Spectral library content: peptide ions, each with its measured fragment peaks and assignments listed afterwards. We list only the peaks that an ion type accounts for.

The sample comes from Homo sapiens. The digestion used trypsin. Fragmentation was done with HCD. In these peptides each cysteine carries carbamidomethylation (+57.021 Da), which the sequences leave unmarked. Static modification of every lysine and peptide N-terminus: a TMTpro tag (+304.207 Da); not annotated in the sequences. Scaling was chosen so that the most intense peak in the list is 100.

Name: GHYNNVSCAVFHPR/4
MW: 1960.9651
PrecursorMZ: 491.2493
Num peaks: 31
110.071 66 H immonium
120.081 35 F immonium
136.075 62 Y immonium
175.119 31 y1
205.119 11 y3++
229.093 9 internal NN
250.151 15 b2++
255.145 19 y2-NH3
272.171 72 y2
285.134 17 internal FH
331.683 9 b3++
362.237 23 b1
388.705 41 b4++
409.230 33 y3
437.213 12 b5-NH3++
445.726 100 b5++
471.301 13 a2
486.748 6 precursor-H2O++++
495.260 46 b6++
499.296 44 b2
529.771 32 b7-H2O++
538.777 17 b7++
556.299 83 y4
564.281 16 b12+++
609.786 9 b8-H2O++
618.792 6 b8++
655.366 30 y5
662.359 10 b3
726.403 25 y6
886.433 12 y7
973.465 22 y8
Assignment confidence: 99%

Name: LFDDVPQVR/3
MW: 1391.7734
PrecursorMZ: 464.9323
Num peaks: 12
120.081 41 F immonium
175.119 18 y1
250.153 20 y4++
305.216 100 whole tag
390.306 13 a1
402.246 14 y3
418.301 44 b1
482.272 9 y4-NH3
499.298 90 y4
565.368 10 b2
680.396 13 b3
795.423 46 b4
Assignment confidence: 99%

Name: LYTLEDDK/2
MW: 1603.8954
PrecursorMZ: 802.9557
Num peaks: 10
305.216 66 whole tag
390.305 36 a1
418.298 100 b1
451.320 43 y1
566.345 32 y2
681.377 26 y3
682.413 49 b3
795.494 33 b4
810.414 39 y4
924.528 39 b5
Assignment confidence: 99%